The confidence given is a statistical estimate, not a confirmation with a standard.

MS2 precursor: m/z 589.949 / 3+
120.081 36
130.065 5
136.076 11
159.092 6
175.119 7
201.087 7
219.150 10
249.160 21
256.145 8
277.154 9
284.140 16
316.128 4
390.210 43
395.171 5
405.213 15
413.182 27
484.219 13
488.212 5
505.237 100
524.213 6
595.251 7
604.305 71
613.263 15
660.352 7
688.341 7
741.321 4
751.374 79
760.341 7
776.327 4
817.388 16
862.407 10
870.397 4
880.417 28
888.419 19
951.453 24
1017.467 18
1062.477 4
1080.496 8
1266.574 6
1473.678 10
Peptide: YIQPWEAEFVDSQR (confidence 99%)
Modifications: none
Formula: C81H114N20O25
Monoisotopic mass: 1766.8264 Da
Explained intensity: 93%
Bonds covered: 11 of 13
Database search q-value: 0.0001
Precursor neutral mass: 1766.825 Da
Residues the ladder does not order: Y1-I2, S12-Q13
Ions assigned: 175.119 (y1), 390.210 (y3), 505.237 (y4), 604.305 (y5), 751.374 (y6), 880.417 (y7), 951.453 (y8), 1080.496 (y9), 1266.574 (y10), 277.154 (b2), 405.213 (b3), 688.341 (b5), 817.388 (b6), 888.419 (b7), 1017.467 (b8), 488.212 (y4-NH3), 862.407 (y7-H2O), 1062.477 (y9-H2O), 1473.678 (y12-H2O), 249.160 (a2), 660.352 (a5), 201.087 (EA internal), 256.145 (PW-CO internal), 284.140 (PW internal), 316.128 (WE internal), 395.171 (PWE-H2O internal), 413.182 (PWE internal), 484.219 (PWEA internal), 613.263 (PWEAE internal), 120.081 (F immonium), 136.076 (Y immonium), 159.092 (W immonium)

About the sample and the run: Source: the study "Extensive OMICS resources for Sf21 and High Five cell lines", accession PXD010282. Organisms in this study: Spodoptera frugiperda and Trichoplusia ni. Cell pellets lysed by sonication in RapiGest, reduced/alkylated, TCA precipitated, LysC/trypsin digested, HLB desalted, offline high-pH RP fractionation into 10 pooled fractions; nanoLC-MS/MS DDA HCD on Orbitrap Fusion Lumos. Peptides were generated by digestion with trypsin. Multiply charged fragments may be listed at their singly charged m/z, since the data were charge-deconvoluted.